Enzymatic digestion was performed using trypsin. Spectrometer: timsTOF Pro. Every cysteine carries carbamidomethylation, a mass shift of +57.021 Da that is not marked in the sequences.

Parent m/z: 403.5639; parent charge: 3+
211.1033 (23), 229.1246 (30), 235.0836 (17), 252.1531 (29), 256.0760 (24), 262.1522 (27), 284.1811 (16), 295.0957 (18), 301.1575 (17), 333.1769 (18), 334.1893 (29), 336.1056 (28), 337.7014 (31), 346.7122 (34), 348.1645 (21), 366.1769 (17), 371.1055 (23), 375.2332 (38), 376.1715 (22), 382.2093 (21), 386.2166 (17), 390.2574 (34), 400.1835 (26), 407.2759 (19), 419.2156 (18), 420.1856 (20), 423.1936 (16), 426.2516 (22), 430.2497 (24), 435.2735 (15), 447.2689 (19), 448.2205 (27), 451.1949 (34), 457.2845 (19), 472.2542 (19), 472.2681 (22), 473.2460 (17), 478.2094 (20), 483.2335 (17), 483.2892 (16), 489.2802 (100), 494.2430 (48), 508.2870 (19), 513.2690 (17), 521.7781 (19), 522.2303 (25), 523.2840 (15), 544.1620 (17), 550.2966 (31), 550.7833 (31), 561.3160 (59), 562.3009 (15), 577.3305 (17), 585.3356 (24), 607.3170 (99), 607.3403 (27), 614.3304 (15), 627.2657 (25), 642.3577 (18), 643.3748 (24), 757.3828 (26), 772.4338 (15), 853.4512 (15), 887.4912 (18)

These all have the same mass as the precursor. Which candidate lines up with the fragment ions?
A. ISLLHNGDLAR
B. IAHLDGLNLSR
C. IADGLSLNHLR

(B)

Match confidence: 99%
What each peak is: 489.2802 [y4+], 607.3170 [b6+], 375.2332 [y3+], 550.2966 [b5+], 262.1522 [y2+], 757.3828 [y7-NH3+], 400.1835 [DGLN internal], 585.3356 [y5-NH3+], 407.2759 [a4+], 472.2542 [y4-NH3+], 887.4912 [y8+], 642.3577 [y6-NH3+], 366.1769 [HLD internal], 435.2735 [b4+]